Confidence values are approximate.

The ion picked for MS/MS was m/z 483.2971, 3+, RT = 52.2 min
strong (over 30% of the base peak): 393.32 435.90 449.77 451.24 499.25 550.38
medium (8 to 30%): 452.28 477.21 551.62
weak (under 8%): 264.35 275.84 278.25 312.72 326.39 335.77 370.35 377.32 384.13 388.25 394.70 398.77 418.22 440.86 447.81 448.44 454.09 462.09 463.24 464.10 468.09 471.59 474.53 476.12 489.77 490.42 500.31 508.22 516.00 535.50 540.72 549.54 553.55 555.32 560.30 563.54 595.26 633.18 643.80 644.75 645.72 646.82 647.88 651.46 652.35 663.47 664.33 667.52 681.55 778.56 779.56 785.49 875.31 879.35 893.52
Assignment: [TMTpro]-IHS[Formyl]DIVK[TMTpro]
Match probability: 0.90
Close rivals: n/a
Modifications: a TMTpro tag on the N-terminus, formylation on S3 and a TMTpro tag on K7
Theoretical neutral mass: 1446.8692 Da
Error: +0.2 ppm
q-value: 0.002
Source protein: Glycogen phosphorylase, liver form (Pygl, Q9ET01)
Measured neutral mass: 1446.869 Da
Matched peaks: y1 451.24, y2 550.38, y3 663.47, y5 893.52, b1 418.22, b2 555.32, b2++ 278.25, b3++ 335.77, b4++ 393.32, b5++ 449.77, b6++ 499.25, precursor-H2O+++ 477.21, y1 iso1 452.28, y3 iso1 664.33

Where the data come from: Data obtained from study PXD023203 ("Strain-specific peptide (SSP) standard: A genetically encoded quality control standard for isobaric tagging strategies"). The biological material was derived from Mus musculus. Experimental condition: material: liver; mixed channels: liver from 8 mouse strains (129S1/SvImJ, A/J, C57BL/6J, CAST/EiJ, NOD/ShiLtJ, NZO/HlLtJ, PWK/PhJ, WSB/EiJ). Peptides were generated by digestion with trypsin. MS/MS on Orbitrap Eclipse, fragmentation by CID. Fragment masses are of low resolution, good to about 0.5 m/z.